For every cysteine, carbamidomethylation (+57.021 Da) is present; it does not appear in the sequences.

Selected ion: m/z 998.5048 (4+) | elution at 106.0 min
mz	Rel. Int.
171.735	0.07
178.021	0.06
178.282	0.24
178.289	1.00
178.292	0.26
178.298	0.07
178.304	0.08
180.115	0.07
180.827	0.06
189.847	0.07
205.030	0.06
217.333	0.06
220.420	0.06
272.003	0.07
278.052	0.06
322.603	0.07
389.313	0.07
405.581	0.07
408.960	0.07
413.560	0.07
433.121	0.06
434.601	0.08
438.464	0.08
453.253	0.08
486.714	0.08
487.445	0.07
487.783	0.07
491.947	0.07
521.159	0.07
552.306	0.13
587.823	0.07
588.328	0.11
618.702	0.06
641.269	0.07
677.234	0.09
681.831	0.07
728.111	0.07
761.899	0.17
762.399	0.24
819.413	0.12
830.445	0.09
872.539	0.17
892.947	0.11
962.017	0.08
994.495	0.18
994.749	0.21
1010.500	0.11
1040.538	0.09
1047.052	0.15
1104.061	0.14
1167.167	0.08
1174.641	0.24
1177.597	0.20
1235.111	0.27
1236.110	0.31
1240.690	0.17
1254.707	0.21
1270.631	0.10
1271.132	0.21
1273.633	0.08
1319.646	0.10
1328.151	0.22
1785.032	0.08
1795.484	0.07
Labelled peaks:
ion	m/z
y7	830.445
y11	1254.707
y20++	1104.061
y21++	1177.597
y22++	1235.111
y23++	1270.631
b8	872.539
b10++	552.306
b11	1174.641
b11++	587.823
b14++	761.899
b15++	819.413
b16++	892.947
b14++ M+1	762.399
y23++ M+1	1271.132
First choice: AIQLHPLVCAAYNADFDGDQMAVHVPLTLE(me)AQLEAR (prob. 20%); or AIQLHPLVCAAYNADFDGDQMAVHVPLTLEAQLE(me)AR (prob. 15%)
Too few site-determining ions to place the modification firmly.
Precursor neutral mass: 3989.990 Da

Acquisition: Biological source: Escherichia coli. The protease used was trypsin. Fragment spectra were generated by HCD and measured on Orbitrap Fusion Lumos.